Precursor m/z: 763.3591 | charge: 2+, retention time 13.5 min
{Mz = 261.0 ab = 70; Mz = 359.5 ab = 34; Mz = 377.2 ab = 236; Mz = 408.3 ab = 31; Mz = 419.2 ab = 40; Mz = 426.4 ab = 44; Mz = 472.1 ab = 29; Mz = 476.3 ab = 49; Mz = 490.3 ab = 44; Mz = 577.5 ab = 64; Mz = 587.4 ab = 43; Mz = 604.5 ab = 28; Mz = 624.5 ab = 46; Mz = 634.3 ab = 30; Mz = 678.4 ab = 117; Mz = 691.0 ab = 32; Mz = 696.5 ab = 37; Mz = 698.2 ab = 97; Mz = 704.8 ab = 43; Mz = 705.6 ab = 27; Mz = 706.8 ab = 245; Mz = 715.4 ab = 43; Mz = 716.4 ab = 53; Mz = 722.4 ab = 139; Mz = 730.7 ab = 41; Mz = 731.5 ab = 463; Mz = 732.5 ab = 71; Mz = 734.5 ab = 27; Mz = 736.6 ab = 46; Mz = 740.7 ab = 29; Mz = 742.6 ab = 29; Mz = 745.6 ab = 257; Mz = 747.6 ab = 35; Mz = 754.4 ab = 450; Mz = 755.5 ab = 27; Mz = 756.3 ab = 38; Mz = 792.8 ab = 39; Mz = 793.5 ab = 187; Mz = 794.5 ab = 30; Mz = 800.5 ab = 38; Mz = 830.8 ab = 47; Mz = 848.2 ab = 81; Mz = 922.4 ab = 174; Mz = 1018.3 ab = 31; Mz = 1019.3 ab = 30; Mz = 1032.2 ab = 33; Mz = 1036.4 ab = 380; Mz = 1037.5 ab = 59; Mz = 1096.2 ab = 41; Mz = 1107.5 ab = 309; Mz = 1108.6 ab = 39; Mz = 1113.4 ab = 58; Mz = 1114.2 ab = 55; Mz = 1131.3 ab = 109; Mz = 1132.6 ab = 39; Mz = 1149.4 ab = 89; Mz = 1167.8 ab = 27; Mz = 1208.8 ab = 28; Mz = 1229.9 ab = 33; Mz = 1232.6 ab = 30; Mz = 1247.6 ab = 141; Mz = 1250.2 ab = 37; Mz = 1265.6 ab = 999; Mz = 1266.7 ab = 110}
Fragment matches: {"377.2": "y3 +TEK", "476.3": "y4 +V", "678.4": "y6 +TT", "793.5": "y7 +D", "922.4": "y8 +E", "1036.4": "y9 +N", "1107.5": "y10 +A", "1265.6": "y12 +GT", "706.8": "y13++ +M[Oxidation]", "261.0": "b2 +IM[Oxidation]", "419.2": "b4 +GT", "490.3": "b5 +A", "848.2": "b8 +NED", "1149.4": "b11 +TTV", "1247.6": "y12-H2O", "472.1": "b5-H2O", "587.4": "b6-NH3", "1131.3": "b11-H2O", "1232.6": "b12-H2O", "754.4": "prec-H2O++", "794.5": "y7 M+1", "1037.5": "y9 M+1", "1108.6": "y10 M+1", "1266.7": "y12 M+1"}
Peptide call: IM[Oxidation]GTANEDTTVTEK [very high]
Modifications: oxidation on M2
Elemental formula: C61H104N16O27S
Intensity explained: 63%
Backbone bonds with an ion: 9 of 13
Protein match: Endo-1,4-beta-xylanase A (xynA1_11, A0A136WAY2)
Location: 197-210
Species: Anaerotignum neopropionicum
Order not fixed by the main ion series: G3-T4, T12-K14

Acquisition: Species listed for the study: Acetobacterium wieringae and Anaerotignum neopropionicum DSM 3847. Cell pellets lysed in SDS buffer with sonication; 60 µg protein run shortly on SDS-PAGE, lane cut into four slices, reduced, alkylated, in-gel trypsin digested, C18 cleanup; nanoLC C18 reversed phase, LTQ-Orbitrap XL positive mode, data-dependent CID MS/MS, label-free quantitation. The sample: strain: Acetobacterium wieringae strain JM + Anaerotignum neopropionicum DSM 3847; material: cell pellet; treatment: carbon monoxide with 20 mM acetate; medium: basal medium with 1 mM formate, 0.1 g/L yeast extract, 20 mM acetate, CO/N2/CO2 (50:30:20) headspace; time: day 15; extract: SDS lysate, in-gel trypsin digest; fraction: gel slice 1. Proteolysis: trypsin. Acquired with CID fragmentation. Fragment masses are of low resolution, good to about 0.5 m/z.